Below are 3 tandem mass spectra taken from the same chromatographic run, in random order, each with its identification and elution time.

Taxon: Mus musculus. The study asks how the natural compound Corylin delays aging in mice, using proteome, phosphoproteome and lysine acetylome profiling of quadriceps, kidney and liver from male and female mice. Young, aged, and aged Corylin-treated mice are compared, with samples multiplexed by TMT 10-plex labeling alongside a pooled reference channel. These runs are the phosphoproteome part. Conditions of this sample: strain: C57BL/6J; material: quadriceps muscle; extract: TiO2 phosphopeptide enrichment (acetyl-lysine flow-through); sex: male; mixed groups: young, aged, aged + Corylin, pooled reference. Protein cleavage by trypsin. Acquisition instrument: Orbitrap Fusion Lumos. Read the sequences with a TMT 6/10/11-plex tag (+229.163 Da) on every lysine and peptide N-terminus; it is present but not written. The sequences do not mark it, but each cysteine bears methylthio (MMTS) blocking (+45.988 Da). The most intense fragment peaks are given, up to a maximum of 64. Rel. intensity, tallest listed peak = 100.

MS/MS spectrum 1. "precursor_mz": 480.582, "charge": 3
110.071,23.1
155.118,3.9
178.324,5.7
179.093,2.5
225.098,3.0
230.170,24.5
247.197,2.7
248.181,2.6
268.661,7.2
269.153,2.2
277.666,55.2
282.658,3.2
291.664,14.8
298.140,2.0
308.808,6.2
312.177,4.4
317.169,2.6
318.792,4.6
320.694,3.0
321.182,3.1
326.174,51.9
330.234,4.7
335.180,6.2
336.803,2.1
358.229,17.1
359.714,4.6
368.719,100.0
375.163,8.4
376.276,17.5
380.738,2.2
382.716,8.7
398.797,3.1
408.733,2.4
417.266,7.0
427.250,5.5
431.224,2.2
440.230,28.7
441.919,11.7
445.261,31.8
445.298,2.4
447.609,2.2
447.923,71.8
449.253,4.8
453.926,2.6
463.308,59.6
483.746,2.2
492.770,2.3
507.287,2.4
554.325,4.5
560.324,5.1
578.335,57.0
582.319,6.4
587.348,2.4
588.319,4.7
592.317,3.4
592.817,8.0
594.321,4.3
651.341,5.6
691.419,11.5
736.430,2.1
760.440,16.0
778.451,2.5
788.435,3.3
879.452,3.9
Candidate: QSHS(ph)LDSK (prob. 0.99)
Annotated peaks: 110.071 Imm-H, 225.098 int SH, 230.170 cleaved tag, 282.658 b3-H2O^2+, 291.664 b3^2+, 326.174 b4-H3PO4^2+, 330.234 a1, 358.229 b1, 375.163 b4^2+, 376.276 y1, 382.716 b5-H3PO4^2+, 417.266 a2, 427.250 b2-H2O, 440.230 b6-H3PO4^2+, 445.261 b2, 445.298 y2-H2O, 447.923 parent-H3PO4^3+, 449.253 y6-H3PO4^2+, 463.308 y2, 483.746 b7-H3PO4^2+, 492.770 y7-H3PO4^2+, 554.325 a3, 560.324 y3-H2O, 578.335 y3, 582.319 b3, 651.341 b4-H3PO4, 691.419 y4, 760.440 y5-H3PO4, 879.452 b6-H3PO4
RT (min): 19.7

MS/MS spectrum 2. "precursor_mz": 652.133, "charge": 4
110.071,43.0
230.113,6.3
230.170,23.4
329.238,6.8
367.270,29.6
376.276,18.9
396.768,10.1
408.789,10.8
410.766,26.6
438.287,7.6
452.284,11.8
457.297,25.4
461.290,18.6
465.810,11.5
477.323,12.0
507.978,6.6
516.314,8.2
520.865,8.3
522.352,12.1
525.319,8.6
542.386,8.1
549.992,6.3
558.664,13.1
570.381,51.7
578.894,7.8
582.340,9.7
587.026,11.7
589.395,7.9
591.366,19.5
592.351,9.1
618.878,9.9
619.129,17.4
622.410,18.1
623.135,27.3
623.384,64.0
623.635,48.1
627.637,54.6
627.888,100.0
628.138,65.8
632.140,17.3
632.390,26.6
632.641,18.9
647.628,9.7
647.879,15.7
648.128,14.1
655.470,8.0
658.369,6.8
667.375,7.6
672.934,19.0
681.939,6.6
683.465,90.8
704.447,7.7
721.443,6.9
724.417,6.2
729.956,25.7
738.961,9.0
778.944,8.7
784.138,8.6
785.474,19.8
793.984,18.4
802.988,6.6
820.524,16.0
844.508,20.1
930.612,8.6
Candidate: VQLLHTQNTSLINT(ph)KK (prob. 0.99)
Annotated peaks: 110.071 Imm-H, 230.113 int TQ, 230.170 cleaved tag, 329.238 b1, 367.270 y2^2+, 376.276 y1, 408.789 y3-H3PO4^2+, 410.766 b5^2+, 452.284 b6-H2O^2+, 457.297 b2, 461.290 b6^2+, 465.810 y4-H3PO4^2+, 516.314 b7-H2O^2+, 522.352 y5-H3PO4^2+, 525.319 b7^2+, 542.386 a3, 570.381 b3, 578.894 y6-H3PO4^2+, 582.340 b8^2+, 618.878 y6-H2O^2+, 622.410 y7-H3PO4^2+, 627.637 parent-H3PO4^4+, 627.888 y6^2+, 647.628 parent-H2O^4+, 647.879 parent-NH3^4+, 648.128 parent-NH3^4+ M+1, 655.470 a4, 667.375 b10-H2O^2+, 672.934 y8-H3PO4^2+, 683.465 b4, 729.956 y9-H3PO4^2+, 778.944 y9^2+, 793.984 y10-H3PO4^2+, 820.524 b5, 844.508 y11-H3PO4^2+, 930.612 y4-H3PO4
RT (min): 53.7

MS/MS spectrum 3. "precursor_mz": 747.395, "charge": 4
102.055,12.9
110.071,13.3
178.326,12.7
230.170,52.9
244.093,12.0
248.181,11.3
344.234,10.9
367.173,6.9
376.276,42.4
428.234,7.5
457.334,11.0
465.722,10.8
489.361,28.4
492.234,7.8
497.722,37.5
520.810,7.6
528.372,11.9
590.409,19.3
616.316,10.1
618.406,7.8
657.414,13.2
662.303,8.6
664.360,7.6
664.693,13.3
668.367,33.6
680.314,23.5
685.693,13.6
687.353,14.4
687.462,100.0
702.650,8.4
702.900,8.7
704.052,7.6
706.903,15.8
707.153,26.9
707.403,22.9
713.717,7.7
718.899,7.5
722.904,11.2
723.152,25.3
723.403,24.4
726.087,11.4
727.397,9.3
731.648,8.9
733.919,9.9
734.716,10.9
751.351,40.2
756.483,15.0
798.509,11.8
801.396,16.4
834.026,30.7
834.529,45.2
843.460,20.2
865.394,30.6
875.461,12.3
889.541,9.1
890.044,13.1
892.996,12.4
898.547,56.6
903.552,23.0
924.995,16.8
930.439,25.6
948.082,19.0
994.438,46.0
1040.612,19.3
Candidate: M(ox)DSTANEVEAVKVHS(ph)FPTLK (prob. 0.99)
Annotated peaks: 102.055 Imm-E, 110.071 Imm-H, 230.170 cleaved tag, 244.093 int NE, 344.234 y4^2+, 376.276 y1, 428.234 b2-CH4SO, 457.334 int VK, 489.361 y2, 492.234 b2, 520.810 y7-H3PO4^2+, 528.372 int AVK, 590.409 y3, 616.316 b4-CH4SO, 657.414 int EAVK, 662.303 b4-H2O, 680.314 b4, 687.353 b5-CH4SO, 687.462 y4, 722.904 parent-H3PO4^4+, 723.152 parent-H3PO4^4+ M+1, 723.403 parent-H3PO4^4+ M+2, 751.351 b5, 798.509 y10-H3PO4^2+, 801.396 b6-CH4SO, 834.026 y11-H3PO4^2+, 834.529 y5, 865.394 b6, 875.461 b12^2+, 898.547 y12-H3PO4^2+, 903.552 y6-H3PO4, 924.995 b13^2+, 930.439 b7-CH4SO, 948.082 y13-H3PO4^2+, 994.438 b7, 1040.612 y7-H3PO4
RT (min): 60.4